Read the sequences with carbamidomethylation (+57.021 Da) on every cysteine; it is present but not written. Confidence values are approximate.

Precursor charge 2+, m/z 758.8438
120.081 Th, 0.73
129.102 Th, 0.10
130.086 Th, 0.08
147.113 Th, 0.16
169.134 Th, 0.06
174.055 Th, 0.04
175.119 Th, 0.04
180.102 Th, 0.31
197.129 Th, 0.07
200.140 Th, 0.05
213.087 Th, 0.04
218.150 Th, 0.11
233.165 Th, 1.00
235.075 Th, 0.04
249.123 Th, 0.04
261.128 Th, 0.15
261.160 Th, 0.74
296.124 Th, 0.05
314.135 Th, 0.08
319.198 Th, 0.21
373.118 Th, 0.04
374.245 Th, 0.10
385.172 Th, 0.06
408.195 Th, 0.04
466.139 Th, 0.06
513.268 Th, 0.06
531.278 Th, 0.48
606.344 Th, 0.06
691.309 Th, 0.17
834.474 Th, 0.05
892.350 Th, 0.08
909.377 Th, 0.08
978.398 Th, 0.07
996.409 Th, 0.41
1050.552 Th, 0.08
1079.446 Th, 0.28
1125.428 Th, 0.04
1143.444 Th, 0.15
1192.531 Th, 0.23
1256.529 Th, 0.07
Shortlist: {"LFLM(+15.99)SW(+31.99)CPDTAK": 0.90}
Chemical formula: C67H101N15O21S2 | Mass error: -0.5 ppm | Explained intensity: 89% | Precursor neutral mass: 1515.673 Da
What each peak is: 147.113: y1, 218.150: y2, 319.198: y3, 531.278: y5, 691.309: y6, 909.377: y7, 996.409: y8, 1143.444: y9, 1256.529: y10, 261.160: b2, 374.245: b3, 129.102: y1-H2O, 130.086: y1-NH3, 200.140: y2-H2O, 513.268: y5-H2O, 892.350: y7-NH3, 978.398: y8-H2O, 1079.446: y9-CH4SO, 1125.428: y9-H2O, 1192.531: y10-CH4SO, 233.165: a2, 213.087: internal PD, 235.075: internal M(+15.99)S, 261.128: internal LM(+15.99), 296.124: internal PDT-H2O, 314.135: internal PDT, 373.118: internal CPD, 385.172: internal PDTA, 408.195: internal FLM(+15.99), 466.139: internal SW(+31.99)C, 120.081: imm. F

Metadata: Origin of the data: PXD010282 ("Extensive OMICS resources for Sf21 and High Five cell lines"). The study covers Spodoptera frugiperda and Trichoplusia ni. The sample: strain: Sf21; material: cells; extract: tryptic peptides, high pH reversed-phase prefractionated; method: MaxQuant Andromeda peak list, HCD FTMS. Proteins were cut into peptides with trypsin. Peaks come from MaxQuant's processed lists, in which most multiply charged fragments are given as 1+.